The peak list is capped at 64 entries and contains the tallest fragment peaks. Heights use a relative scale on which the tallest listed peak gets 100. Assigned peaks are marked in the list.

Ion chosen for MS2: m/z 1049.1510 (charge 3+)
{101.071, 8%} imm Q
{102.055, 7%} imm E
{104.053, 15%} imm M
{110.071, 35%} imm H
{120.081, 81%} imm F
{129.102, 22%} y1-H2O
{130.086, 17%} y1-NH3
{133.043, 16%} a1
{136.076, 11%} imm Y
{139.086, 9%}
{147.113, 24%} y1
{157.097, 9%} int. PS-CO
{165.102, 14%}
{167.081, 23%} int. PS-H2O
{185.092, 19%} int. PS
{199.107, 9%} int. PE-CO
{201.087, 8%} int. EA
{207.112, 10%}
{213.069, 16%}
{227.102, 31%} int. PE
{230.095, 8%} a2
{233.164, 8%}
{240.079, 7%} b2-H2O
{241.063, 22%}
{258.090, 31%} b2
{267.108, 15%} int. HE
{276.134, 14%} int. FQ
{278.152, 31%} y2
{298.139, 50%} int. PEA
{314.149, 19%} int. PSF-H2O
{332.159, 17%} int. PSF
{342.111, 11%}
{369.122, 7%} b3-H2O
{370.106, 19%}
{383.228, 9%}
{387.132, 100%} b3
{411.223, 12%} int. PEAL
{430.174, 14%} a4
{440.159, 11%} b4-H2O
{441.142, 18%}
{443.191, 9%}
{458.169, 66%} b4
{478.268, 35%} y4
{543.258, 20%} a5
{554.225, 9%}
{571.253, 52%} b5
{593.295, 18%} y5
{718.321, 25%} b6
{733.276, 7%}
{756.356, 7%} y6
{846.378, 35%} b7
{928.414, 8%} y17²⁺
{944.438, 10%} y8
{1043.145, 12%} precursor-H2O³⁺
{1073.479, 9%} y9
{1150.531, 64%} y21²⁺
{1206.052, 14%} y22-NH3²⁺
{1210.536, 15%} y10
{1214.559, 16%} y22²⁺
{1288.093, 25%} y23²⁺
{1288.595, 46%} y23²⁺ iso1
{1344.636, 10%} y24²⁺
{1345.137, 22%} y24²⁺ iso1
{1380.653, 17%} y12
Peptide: C[Carbamidomethyl]PEALFQPSFLGMESAGIHESTYN[Deamidated]SIMK, probability 0.99
PTMs: carbamidomethylation on C1 and deamidation on N24; Formula: C138H209N33O45S3; Precursor error: +2.2 ppm; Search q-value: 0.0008; Residues whose order the peaks leave open: C1-P2, P8-L11, G12-A16, G17-I18, S21-T22, S25-I26

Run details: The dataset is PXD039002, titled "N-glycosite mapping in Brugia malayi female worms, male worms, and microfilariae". Organism: Brugia malayi. Conditions of this sample: material: whole worms; time: adult male; treatment: PNGase F deglycosylation in 18O water; extract: total tryptic peptides (no enrichment). The enzyme used for digestion was trypsin. Spectrometer: Q Exactive.